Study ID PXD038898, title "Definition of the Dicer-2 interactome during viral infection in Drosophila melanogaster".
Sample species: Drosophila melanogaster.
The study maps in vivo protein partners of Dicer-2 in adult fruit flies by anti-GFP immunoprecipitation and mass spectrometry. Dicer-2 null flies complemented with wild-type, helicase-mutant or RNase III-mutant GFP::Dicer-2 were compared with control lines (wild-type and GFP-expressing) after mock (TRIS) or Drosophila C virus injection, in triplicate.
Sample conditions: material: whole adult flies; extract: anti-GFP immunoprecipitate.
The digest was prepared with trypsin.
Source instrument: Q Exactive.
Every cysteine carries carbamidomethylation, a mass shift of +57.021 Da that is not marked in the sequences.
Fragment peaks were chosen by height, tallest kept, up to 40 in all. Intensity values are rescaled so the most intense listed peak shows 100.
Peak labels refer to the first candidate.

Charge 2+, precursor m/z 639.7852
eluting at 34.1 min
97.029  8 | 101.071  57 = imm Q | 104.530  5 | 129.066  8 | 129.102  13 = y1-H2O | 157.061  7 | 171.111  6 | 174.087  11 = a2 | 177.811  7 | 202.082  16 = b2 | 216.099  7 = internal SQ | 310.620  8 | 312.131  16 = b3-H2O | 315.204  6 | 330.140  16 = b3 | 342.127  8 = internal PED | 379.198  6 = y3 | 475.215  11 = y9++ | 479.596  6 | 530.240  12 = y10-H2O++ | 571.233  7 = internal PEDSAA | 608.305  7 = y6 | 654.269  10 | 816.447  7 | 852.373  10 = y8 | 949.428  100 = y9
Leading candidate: NSQPEDSAATMK [0.90]
Calculated monoisotopic mass: 1277.5558 Da; Mass error: +0.1 ppm; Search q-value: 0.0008; Protein's organism: Drosophila melanogaster; Order not fixed by the main ion series: N1-S2, E5-D6, S7-A9, T10-K12